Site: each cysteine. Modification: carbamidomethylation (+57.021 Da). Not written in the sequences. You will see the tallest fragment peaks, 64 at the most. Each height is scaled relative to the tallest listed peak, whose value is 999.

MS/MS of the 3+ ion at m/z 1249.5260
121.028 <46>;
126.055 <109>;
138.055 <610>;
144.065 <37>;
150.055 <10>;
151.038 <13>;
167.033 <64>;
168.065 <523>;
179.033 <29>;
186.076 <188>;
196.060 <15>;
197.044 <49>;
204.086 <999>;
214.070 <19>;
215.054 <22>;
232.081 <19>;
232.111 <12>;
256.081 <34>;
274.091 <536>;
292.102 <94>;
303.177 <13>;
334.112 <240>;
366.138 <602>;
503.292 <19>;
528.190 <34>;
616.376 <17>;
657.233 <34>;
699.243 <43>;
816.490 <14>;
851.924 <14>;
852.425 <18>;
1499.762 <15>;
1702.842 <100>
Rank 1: CVYN[+2245.7990]FSILTVQR selected as M+1 (highly likely)
Chemical formula: C153H245N25O80S; Intensity explained: 84%; Precursor neutral mass: 3745.556 Da (M+1 peak)
Identified fragments: HexNAc fragment (138.055), HexNAc fragment (144.065), HexNAc-2H2O (168.065), HexNAc-H2O (186.076), HexNAc (204.086), a2 (232.111), NeuAc-H2O (274.091), NeuAc (292.102), y2 (303.177), HexHexNAc (366.138), y4 (503.292), Hex2HexNAc (528.190), y5 (616.376), HexHexNAcNeuAc (657.233), y7 (816.490), Y1^2 (851.924), Y1^2+i (852.425), Y0 (1499.762), Y1 (1702.842)

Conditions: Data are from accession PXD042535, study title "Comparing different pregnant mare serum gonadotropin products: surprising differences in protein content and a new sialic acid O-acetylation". The biological source of the sample is Equus caballus. The sample: material: pregnant mare serum gonadotropin product; product: company D. The enzyme used for digestion was trypsin. MS used: Q Exactive.